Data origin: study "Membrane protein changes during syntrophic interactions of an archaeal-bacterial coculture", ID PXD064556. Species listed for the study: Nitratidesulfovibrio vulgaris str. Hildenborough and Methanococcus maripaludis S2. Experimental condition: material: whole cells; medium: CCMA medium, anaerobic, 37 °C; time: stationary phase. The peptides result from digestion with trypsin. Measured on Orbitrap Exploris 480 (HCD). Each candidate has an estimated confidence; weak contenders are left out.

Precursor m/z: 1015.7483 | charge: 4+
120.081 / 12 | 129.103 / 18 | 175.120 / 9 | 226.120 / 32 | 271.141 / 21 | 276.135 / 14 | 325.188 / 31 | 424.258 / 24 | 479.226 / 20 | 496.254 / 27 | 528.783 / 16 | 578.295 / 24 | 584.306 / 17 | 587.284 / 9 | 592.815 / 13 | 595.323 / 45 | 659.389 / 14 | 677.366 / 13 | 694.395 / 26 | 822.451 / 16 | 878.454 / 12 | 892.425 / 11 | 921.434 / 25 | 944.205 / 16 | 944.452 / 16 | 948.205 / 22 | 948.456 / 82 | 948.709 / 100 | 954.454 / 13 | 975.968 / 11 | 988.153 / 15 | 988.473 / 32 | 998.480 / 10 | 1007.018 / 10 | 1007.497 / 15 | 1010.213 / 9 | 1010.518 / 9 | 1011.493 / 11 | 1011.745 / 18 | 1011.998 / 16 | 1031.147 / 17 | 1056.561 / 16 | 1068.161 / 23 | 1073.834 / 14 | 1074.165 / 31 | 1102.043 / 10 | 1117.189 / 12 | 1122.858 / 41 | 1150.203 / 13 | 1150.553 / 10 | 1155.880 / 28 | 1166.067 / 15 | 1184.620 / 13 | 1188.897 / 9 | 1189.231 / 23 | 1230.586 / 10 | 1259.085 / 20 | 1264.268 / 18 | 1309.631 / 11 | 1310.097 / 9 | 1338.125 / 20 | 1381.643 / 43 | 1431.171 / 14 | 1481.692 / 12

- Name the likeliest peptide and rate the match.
  VGNPQVVFQETVSGTGEGAGEFDRELGDQPHYGQVSLR (prob. 99%)

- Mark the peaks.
  120.08 [imm(F)] | 129.10 [a2] | 175.12 [y1] | 226.12 [internal PQ] | 271.14 [b3] | 276.14 [internal FQ] | 325.19 [internal PQV] | 424.26 [internal PQVV] | 479.23 [b5-NH3] | 496.25 [b5] | 528.78 [y9++] | 578.30 [b6-NH3] | 584.31 [y10-NH3++] | 592.82 [y10++] | 595.32 [b6] | 659.39 [y6] | 677.37 [b7-NH3] | 694.40 [b7] | 822.45 [y7] | 892.43 [y25+++] | 921.43 [y26+++] | 954.45 [y27+++] | 988.15 [y28+++] | 1011.49 [parent-NH3++++] | 1011.75 [parent-NH3++++ isotope] | 1012.00 [parent-NH3++++ 2nd isotope] | 1031.15 [y29+++] | 1056.56 [y9] | 1073.83 [y30+++] | 1074.17 [y30+++ isotope] | 1102.04 [y19++] | 1122.86 [y31+++] | 1155.88 [y32+++] | 1166.07 [y21++] | 1184.62 [y10] | 1188.90 [y33+++] | 1189.23 [y33+++ isotope] | 1230.59 [y22++] | 1259.09 [y23++] | 1309.63 [y24++] | 1338.13 [y25++] | 1381.64 [y26++] | 1431.17 [y27++] | 1481.69 [y28++]

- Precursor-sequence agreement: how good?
  The error is +7.0 ppm relative to the theoretical m/z of 1015.7412.

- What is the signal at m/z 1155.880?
  That's y32+++ at m/z 1155.880, in other words the last 32 residues (VFQETVSGTGEGAGEFDRELGDQPHYGQVSLR), charge 3+.